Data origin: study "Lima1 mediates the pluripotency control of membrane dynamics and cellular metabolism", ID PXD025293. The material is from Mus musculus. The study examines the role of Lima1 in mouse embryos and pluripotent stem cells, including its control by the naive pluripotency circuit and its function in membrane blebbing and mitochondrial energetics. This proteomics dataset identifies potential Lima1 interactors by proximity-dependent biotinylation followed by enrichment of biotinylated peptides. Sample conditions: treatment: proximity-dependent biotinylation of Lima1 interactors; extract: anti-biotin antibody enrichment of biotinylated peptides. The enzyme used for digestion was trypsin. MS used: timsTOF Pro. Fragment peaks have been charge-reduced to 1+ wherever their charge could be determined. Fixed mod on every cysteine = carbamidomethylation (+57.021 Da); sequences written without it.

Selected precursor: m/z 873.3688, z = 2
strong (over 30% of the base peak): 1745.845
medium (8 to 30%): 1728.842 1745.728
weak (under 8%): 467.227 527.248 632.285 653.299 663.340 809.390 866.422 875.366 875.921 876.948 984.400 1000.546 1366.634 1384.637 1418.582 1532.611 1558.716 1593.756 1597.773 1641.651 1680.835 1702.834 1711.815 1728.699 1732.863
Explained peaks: 663.340 y5, 1418.582 y11, 1532.611 y12 +N, 1745.728 p
Assignment: NVNGYTNCCFGFHR
Conf.: 60%